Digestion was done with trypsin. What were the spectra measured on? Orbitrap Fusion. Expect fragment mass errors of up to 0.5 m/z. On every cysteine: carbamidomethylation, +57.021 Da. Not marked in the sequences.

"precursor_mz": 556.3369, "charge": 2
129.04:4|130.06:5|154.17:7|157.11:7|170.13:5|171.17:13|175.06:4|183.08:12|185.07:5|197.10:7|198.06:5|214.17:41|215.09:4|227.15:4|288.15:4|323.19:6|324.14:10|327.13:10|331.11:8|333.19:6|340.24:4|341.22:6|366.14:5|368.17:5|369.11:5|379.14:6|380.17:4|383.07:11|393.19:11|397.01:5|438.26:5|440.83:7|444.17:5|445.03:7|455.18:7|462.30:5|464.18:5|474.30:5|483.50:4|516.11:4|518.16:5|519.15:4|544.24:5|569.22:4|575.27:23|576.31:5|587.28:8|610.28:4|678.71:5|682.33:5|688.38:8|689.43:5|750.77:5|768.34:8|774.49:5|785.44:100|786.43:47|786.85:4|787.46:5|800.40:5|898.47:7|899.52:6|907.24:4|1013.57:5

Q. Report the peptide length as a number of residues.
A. It has 10 residues.

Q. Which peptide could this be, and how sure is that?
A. VNLPLLMVGR (prob. 0.99)

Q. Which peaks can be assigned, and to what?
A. 175.06 = y1, 197.10 = b2-NH3, 214.17 = b2 or y2-H2O, 288.15 = y5^2, 327.13 = b3, 331.11 = y3, 393.19 = y7^2, 444.17 = y4-H2O, 462.30 = y4, 575.27 = y5, 576.31 = y5+i, 688.38 = y6, 768.34 = y7-NH3, 785.44 = y7, 786.43 = y7+i, 898.47 = y8

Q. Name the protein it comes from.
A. Polar amino acid ABC transporter, inner membrane subunit (Tery_2000, Q113S5), residues 66 to 75.

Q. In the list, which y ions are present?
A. y1, y3, y4, y5, y6, y7 and y8.

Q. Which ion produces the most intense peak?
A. You are looking at y7 at m/z 785.44, which corresponds to the last 7 residues (PLLMVGR), charge 1+.